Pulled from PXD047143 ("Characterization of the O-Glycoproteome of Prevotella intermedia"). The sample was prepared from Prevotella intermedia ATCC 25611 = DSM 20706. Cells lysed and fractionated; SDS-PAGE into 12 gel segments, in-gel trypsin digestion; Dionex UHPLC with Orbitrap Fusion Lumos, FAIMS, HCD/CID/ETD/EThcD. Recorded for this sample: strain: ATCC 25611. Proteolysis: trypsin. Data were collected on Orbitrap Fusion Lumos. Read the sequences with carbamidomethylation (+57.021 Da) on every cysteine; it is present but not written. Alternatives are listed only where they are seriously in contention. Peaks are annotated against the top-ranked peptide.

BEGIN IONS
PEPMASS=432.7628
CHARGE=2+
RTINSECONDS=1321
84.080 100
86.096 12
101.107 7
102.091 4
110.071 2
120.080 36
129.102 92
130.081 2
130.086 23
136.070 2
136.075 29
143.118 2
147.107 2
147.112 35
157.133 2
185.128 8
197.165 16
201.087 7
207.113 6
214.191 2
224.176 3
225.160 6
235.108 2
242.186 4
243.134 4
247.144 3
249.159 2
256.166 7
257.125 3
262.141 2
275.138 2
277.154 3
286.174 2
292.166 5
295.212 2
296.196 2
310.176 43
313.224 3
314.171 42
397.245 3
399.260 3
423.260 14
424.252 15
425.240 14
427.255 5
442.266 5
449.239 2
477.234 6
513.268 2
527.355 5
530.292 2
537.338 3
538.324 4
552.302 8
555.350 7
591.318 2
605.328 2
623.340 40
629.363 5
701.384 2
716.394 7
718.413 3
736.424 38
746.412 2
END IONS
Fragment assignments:
- 147.112: y1 +K
- 310.176: y2 +Y
- 423.260: y3 +I
- 552.302: y4 +E
- 623.340: y5 +A
- 736.424: y6 +L
- 242.186: b2 +KL
- 313.224: b3 +A
- 442.266: b4 +E
- 555.350: b5 +I
- 718.413: b6 +Y
- 129.102: y1-H2O
- 130.086: y1-NH3
- 292.166: y2-H2O
- 605.328: y5-H2O
- 224.176: b2-H2O
- 225.160: b2-NH3
- 295.212: b3-H2O
- 296.196: b3-NH3
- 425.240: b4-NH3
- 537.338: b5-H2O
- 538.324: b5-NH3
- 701.384: b6-NH3
- 101.107: a1
- 214.191: a2
- 527.355: a5
- 424.252: parent-NH3²⁺
- 157.133: int. LA-CO
- 185.128: int. LA
- 201.087: int. AE
- 243.134: int. EI
- 249.159: int. IY-CO
- 277.154: int. IY
- 314.171: int. LAE
- 427.255: int. LAEI
- 477.234: int. AEIY
- 84.080: immonium K-NH3
- 86.096: immonium L/I
- 136.075: immonium Y
Likeliest peptide: KLAEIYK (0.99)
Mods: none
Chemical formula: C41H69N9O11
Monoisotopic mass: 863.5117 Da
Precursor mass error: -0.7 ppm
Bonds covered: 6 of 6
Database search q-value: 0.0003
Measured neutral mass: 863.511 Da